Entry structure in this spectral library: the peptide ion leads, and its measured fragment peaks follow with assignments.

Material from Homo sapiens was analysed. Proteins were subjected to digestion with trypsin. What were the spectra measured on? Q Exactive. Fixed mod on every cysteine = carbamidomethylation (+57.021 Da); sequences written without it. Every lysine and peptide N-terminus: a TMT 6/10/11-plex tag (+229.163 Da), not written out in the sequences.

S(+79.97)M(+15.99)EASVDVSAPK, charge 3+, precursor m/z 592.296
(112.086 5)
(136.061 5)
(152.056 5)
(159.112 9) "int(SV-CO)"
(169.096 7) "int(AP)"
(173.149 11)
(175.118 12)
(176.159 5)
(187.107 21) "int(SV)"
(215.102 6) "int(VD)"
(230.169 49) "cleaved tag"
(237.167 20) "y2 2+"
(284.123 9) "int(SVD-H2O)"
(288.137 6)
(302.133 6) "int(SVD)"
(317.201 5)
(376.274 47) "y1"
(397.167 6) "b1"
(446.224 7) "b2-H3PO4"
(463.306 8)
(473.327 100) "y2"
(543.309 12) "y9-NH3 2+"
(544.364 8) "y3"
(575.268 6) "b3-H3PO4"
(577.284 9)
(631.395 16) "y4"
(646.301 5) "b4-H3PO4"
(673.243 20) "b3"
(715.324 5)
(725.304 9)
(733.333 6) "b5-H3PO4"
(744.280 15) "b4"
(749.302 6)
(813.301 23) "b5-H2O"
(831.310 5) "b5"
(838.385 6)
(883.432 13)
(947.430 8) "b7-H3PO4"
(981.409 7) "b7-CH4SO"
(1045.408 8) "b7"
Probability correct: 99%

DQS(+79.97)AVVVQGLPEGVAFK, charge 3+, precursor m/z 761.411
(110.071 15)
(120.080 24) "imm(F)"
(169.097 12)
(171.148 10)
(173.149 10)
(186.087 22) "int(QG)"
(199.107 36) "int(PE-CO)"
(227.102 40) "int(PE)"
(228.134 16) "int(VQ)"
(230.169 100) "cleaved tag"
(284.123 46) "int(PEG)"
(285.155 18) "int(VQG)"
(307.160 14)
(342.697 11)
(345.195 21) "b1"
(349.243 11)
(355.196 20)
(376.274 81) "y1"
(377.237 10)
(383.192 14) "int(PEGV)"
(473.254 24) "b2"
(523.343 68) "y2"
(542.275 35) "b3-H3PO4"
(594.379 79) "y3"
(613.312 50) "b4-H3PO4"
(684.384 23)
(711.290 13) "b4"
(712.380 63) "b5-H3PO4"
(750.467 42) "y5"
(782.362 18) "a5"
(783.453 10)
(810.356 67) "b5"
(811.449 42) "b6-H3PO4"
(879.511 13) "y6"
(881.431 12) "a6"
(909.425 50) "b6"
(910.519 16) "b7-H3PO4"
(976.563 68) "y7"
(1008.489 14) "b7"
(1095.594 16) "b9-H3PO4"
Probability correct: 99%